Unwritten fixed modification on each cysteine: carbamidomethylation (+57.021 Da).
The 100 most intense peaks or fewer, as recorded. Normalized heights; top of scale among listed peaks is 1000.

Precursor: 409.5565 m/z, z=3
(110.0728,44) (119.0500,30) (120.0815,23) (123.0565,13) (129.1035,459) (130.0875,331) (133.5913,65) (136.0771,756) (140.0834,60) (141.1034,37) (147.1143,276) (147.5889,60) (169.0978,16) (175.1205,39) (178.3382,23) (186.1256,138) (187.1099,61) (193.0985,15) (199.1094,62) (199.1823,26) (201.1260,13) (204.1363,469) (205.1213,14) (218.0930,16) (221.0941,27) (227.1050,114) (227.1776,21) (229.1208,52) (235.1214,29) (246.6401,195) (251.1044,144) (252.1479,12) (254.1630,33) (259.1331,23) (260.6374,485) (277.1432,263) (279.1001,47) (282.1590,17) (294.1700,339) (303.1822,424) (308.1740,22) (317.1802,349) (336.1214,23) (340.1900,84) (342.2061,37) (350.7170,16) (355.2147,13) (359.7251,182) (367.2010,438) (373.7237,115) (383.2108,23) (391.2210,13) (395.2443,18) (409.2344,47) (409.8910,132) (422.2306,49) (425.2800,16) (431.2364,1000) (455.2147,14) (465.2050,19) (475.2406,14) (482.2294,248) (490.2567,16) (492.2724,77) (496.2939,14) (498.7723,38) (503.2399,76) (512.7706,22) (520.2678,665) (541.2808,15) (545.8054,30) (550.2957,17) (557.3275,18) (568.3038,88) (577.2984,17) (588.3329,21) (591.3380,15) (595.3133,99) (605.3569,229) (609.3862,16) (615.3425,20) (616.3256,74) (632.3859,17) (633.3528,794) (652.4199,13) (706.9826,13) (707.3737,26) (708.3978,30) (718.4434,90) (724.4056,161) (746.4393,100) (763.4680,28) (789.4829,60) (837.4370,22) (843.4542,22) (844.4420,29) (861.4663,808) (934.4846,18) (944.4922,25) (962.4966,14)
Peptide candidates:
#1 FFADLLD[Dehydrated]YIK | 85%
Theoretical neutral mass: 1225.6383 Da | Precursor mass error: +7.6 ppm | Explained intensity: 50% | Cleavages seen: 5 of 9 | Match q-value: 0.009 | From protein: Hypoxanthine-guanine phosphoribosyltransferase (HPRT1, P00492) | Taxon: Homo sapiens | Order not shown by the fragments: F1-A3, D7-I9
Matched peaks:
y1 147.1143
y4 520.2678
y4²⁺ 260.6374
y5 633.3528
y5²⁺ 317.1802
y6 746.4393
y6²⁺ 373.7237
y7 861.4663
y7²⁺ 431.2364
b6 707.3737
y1-NH3 130.0875
y4-NH3 503.2399
y5-H2O 615.3425
y5-NH3 616.3256
y5-H2O²⁺ 308.1740
y7-H2O 843.4542
y7-NH3 844.4420
y7-H2O²⁺ 422.2306
imm F 120.0815
imm Y 136.0771

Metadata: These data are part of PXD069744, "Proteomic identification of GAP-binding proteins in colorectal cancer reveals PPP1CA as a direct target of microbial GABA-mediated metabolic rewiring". Biological source: Homo sapiens. Experimental condition: strain: RKO; material: cell lysate; health: colorectal cancer; treatment: vehicle (DMSO). Protein cleavage by trypsin. Instrument: Orbitrap Fusion Lumos, HCD.